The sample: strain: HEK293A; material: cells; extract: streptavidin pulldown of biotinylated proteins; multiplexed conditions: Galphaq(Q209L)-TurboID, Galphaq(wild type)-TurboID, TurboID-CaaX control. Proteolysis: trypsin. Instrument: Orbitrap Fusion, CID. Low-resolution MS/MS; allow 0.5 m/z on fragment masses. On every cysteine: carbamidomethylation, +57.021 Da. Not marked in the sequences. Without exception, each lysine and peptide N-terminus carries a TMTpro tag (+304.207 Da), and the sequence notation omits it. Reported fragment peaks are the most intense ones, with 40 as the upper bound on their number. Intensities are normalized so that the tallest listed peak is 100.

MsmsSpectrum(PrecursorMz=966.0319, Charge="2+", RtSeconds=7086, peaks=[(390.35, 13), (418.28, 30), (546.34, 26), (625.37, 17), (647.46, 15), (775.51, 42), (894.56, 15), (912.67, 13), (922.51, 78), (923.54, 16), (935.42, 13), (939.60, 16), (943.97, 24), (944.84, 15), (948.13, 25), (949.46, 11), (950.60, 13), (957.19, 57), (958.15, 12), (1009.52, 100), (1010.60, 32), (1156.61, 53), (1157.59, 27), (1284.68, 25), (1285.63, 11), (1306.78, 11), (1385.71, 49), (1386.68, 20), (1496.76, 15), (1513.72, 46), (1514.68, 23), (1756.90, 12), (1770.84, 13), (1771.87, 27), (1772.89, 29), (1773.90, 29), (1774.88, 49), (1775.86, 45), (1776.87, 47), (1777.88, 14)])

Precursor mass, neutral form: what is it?
Neutral mass: 1930.049 Da; formula: (m/z − 1.00728) × 2.

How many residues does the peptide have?
The peptide is 14 residues long.

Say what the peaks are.
y5 (625.37) | y8 +STV (912.67) | y9 +P (1009.52) | y10 +F (1156.61) | y11 +Q (1284.68) | y12 +T (1385.71) | y13 +Q (1513.72) | b1 +L (418.28) | b2 +Q (546.34) | b3 +T (647.46) | b4 +Q (775.51) | b5 +F (922.51) | b9 (1306.78) | b13 (1756.90) | y13-NH3 (1496.76) | a1 (390.35) | a5 (894.56) | precursor-H2O²⁺ (957.19) | b5 isotope (923.54) | y9 isotope (1010.60) | y10 isotope (1157.59) | y11 isotope (1285.63) | y12 isotope (1386.68) | y13 isotope (1514.68)

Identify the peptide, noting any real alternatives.
LQTQFPSTVSTVYR
Estimated probability: 0.99